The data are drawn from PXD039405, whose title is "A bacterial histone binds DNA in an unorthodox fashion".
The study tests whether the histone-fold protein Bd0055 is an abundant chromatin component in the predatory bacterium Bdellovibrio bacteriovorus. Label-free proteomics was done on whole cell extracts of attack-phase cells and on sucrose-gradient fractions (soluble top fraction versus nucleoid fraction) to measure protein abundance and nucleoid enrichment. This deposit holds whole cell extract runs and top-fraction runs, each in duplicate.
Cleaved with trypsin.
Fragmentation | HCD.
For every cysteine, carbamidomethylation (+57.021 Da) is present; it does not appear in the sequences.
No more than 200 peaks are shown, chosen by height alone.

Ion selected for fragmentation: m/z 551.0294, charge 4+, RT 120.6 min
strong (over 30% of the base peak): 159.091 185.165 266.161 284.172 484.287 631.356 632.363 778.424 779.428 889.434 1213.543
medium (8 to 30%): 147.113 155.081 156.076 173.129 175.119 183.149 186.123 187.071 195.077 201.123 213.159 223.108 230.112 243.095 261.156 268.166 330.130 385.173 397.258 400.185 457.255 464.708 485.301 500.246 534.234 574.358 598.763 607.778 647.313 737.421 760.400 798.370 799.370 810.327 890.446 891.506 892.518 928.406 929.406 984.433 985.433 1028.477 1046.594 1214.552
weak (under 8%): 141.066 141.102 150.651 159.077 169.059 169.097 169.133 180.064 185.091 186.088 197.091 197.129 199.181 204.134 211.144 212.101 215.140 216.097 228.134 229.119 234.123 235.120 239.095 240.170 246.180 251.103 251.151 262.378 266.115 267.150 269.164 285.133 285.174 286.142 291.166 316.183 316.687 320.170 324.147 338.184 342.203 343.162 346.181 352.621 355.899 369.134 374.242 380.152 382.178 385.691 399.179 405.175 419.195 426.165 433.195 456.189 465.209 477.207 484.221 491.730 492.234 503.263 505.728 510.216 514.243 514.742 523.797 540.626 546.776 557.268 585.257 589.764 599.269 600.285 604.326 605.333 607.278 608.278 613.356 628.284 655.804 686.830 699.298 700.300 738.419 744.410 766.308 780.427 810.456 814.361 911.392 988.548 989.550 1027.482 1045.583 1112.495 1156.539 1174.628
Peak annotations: 147.113 y(1); 284.172 y(2); 397.258 y(3); 484.287 y(4); 631.356 y(5); 316.183 y(5) 2+; 778.424 y(6); 891.506 y(7); 988.548 y(8); 1045.583 y(9); 1174.628 y(10); 230.112 b(2); 628.284 b(5); 814.361 b(6); 928.406 b(7); 464.708 b(7) 2+; 1027.482 b(8); 514.243 b(8) 2+; 1213.543 b(10); 607.278 b(10) 2+; 655.804 b(11) 2+; 266.161 y(2)-H2O; 267.150 y(2)-NH3; 613.356 y(5)-H2O; 212.101 b(2)-H2O; 399.179 b(6)-NH3 2+; 911.392 b(7)-NH3; 456.189 b(7)-NH3 2+; 505.728 b(8)-NH3 2+; 598.763 b(10)-NH3 2+; 600.285 a(5); 546.776 parent-NH3 4+; 155.081 int GP; 159.077 int EG-CO; 169.059 int EG-H2O; 173.129 int SL-CO; 183.149 int PL-CO; 187.071 int EG; 201.123 int SL; 211.144 int PL; 229.119 int VE; 251.151 int LH; 268.166 int GPL; 285.133 int FH; 286.142 int VEG; 320.170 int SLH-H2O; 324.147 int HW; 338.184 int SLH; 343.162 int NVE; 382.178 int FFS; 400.185 int NVEG; 585.257 int NFHW; 159.091 imm. W; 285.174 y(2) isotope; 316.687 y(5) 2+ isotope; 465.209 b(7) 2+ isotope; 514.742 b(8) 2+ isotope; 599.269 b(10)-NH3 2+ isotope; 632.363 y(5) isotope; 779.428 y(6) isotope; 780.427 y(6) 2nd isotope; 929.406 b(7) isotope; 989.550 y(8) isotope; 1214.552 b(10) isotope
Proposed peptide: TQNFHWNVEGPLFFSLHK (firm)
Calculated mass: 2200.0854 Da | Bond coverage: 14 of 17 | Observed mass: 2200.088 Da | Order taken from the database: T1-Q2, N3-H5